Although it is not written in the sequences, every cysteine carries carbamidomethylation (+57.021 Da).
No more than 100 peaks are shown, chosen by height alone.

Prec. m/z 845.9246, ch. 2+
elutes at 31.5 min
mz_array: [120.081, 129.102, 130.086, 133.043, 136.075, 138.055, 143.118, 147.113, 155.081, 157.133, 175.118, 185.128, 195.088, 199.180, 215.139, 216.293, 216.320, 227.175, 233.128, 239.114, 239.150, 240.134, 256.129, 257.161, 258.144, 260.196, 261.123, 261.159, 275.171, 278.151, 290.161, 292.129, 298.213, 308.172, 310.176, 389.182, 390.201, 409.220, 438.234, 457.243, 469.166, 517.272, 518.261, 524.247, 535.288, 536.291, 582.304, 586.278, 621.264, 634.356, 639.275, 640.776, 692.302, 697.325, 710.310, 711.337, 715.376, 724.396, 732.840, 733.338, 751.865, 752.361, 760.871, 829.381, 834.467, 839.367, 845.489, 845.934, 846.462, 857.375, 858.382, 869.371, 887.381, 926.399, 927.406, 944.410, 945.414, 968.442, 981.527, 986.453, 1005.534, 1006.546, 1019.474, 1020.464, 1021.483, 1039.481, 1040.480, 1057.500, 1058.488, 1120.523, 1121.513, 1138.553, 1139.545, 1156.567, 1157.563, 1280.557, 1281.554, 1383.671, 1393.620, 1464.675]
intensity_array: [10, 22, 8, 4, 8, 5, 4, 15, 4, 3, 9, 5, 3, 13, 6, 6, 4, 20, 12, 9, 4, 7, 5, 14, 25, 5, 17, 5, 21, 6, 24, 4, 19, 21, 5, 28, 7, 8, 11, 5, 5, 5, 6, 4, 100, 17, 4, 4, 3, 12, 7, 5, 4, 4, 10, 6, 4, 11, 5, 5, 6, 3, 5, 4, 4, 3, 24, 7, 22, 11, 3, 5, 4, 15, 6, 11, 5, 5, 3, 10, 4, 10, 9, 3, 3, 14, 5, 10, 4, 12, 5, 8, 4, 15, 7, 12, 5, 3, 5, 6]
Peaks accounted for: y1 +K 147.113 | y2 +Q 275.171 | y3 +Y 438.234 | y4 +P 535.288 | y5 +V 634.356 | y7 +SI 834.467 | y12 1383.671 | y13^2 +H 760.871 | b3 +GIH 308.172 | b4 +T 409.220 | b5 +D 524.247 | b6 +D 639.275 | b7 +A 710.310 | b8 +F 857.375 | b9 +S 944.410 | b10 +I 1057.500 | b11 +V 1156.567 | y1-H2O 129.102 | y1-NH3 130.086 | y2-H2O 257.161 | y2-NH3 258.144 | y4-NH3 518.261 | y13-H2O^2 751.865 | b3-H2O 290.161 | b6-H2O 621.264 | b7-H2O 692.302 | b8-H2O 839.367 | b9-H2O 926.399 | b10-H2O 1039.481 | b11-H2O 1138.553 | a2 143.118 | a8 829.381 | int. PY-CO 233.128 | int. HT 239.114 | int. PY 261.123 | int. YQ 292.129 | int. PYQ 389.182 | int. HTDD 469.166 | imm F 120.081 | imm Y 136.075 | y4+i 536.291 | y13-H2O^2+i 752.361 | b8+i 858.382 | b9-H2O+i 927.406 | b9+i 945.414 | b10-H2O+i 1040.480 | b11+i 1157.563
Best match: GIHTDDAFSIVPYQK
Confidence in the match: 99%
Modifications: none; Calculated mass: 1689.8362 Da; Mass error: -0.9 ppm; Explained intensity: 61%; Backbone bonds with an ion: 13 of 14; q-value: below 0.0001; Source protein: Leukotriene A 4 hydrolase (EmuJ_000972400, A0A068YFE2); Protein's organism: Echinococcus multilocularis; Observed mass: 1689.835 Da; Order taken from the database: G1-I2
Another precursor seems to contribute: ILALCTGNHELYMR, charge 2, m/z 845.92; its peaks: y1 175.118 | b2 227.175 | b3 298.213 | y4 582.304 | y8 1019.474 | y9 1120.523 | y10 1280.557 | y12 1464.675

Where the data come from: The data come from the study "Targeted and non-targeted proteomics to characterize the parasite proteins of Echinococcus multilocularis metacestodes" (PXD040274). The sample under study is from Echinococcus multilocularis. Sample conditions: material: metacestode vesicle tissue; method: nanoLC C18, Q Exactive, data-dependent label-free. The peptides come from proteins digested with trypsin. The fragmentation method was HCD.